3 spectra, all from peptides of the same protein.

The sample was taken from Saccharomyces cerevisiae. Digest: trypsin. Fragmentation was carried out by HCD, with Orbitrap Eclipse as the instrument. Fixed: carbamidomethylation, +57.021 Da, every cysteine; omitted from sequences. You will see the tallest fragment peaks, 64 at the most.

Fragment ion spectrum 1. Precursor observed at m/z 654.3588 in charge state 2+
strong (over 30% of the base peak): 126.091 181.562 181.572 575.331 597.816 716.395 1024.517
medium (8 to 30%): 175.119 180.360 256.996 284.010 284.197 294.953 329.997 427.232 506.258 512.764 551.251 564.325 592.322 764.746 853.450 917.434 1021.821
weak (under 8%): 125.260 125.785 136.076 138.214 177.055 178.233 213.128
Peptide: LK[+42.0106]GNHPIETTR (firm, 99%)
Ions assigned: 126.091 is imm K(ac)-NH3 | 175.119 is y1 | 284.197 is b2 | 427.232 is y7++ | 506.258 is y4 | 512.764 is y9++ | 564.325 is a5 | 592.322 is b5 | 597.816 is y10++ | 716.395 is y6 | 853.450 is y7 | 1024.517 is y9

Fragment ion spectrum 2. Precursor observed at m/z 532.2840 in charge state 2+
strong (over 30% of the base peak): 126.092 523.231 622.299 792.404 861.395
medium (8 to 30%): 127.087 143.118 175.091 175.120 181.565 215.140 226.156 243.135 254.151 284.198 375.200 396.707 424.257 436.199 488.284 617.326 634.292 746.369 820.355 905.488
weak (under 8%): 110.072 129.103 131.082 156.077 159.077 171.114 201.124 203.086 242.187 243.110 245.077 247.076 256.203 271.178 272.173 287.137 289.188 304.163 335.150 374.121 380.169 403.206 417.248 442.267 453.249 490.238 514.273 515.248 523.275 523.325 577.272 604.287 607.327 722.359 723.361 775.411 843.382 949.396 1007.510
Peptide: GTLK[+42.0106]VSTCR (firm, 99%)
Ions assigned: 126.092 is imm K(ac)-NH3 | 131.082 is a2 | 143.118 is imm K(ac) | 159.077 is b2 | 175.120 is y1 | 215.140 is internal TL | 254.151 is b3-H2O | 256.203 is internal LK[+42.0106]-CO | 284.198 is internal LK[+42.0106] | 335.150 is y2 | 396.707 is y6++ | 424.257 is b4-H2O | 436.199 is y3 | 442.267 is b4 | 453.249 is y7++ | 523.231 is y4 | 523.275 is precursor-H2O++ | 523.325 is b5-H2O | 604.287 is y5-H2O | 622.299 is y5 | 792.404 is y6 | 905.488 is y7

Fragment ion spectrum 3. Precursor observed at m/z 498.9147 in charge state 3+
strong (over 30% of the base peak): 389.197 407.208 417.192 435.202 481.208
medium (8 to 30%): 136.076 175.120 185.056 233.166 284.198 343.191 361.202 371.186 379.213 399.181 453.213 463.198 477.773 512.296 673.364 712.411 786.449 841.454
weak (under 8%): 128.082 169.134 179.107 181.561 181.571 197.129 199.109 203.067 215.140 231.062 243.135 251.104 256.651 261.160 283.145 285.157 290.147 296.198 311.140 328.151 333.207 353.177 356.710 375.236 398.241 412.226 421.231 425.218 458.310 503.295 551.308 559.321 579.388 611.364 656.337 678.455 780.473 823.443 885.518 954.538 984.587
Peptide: DDYFLETVHSLR (firm, 99%)
Ions assigned: 136.076 is imm Y | 175.120 is y1 | 203.067 is a2 | 231.062 is b2 | 256.651 is y4++ | 356.710 is y6++ | 375.236 is y3 | 412.226 is y7-H2O++ | 421.231 is y7++ | 477.773 is y8++ | 512.296 is y4 | 551.308 is y9++ | 611.364 is y5 | 712.411 is y6 | 823.443 is y7-H2O | 841.454 is y7 | 954.538 is y8

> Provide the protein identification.
Oxysterol-binding protein homolog 2 (OSH2, Q12451).

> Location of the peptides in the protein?
DDYFLETVHSLR (162-173), GTLKVSTCR (333-341), LKGNHPIETTR (366-376).

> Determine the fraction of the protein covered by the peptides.
Covered residues: 32/1283 (2%).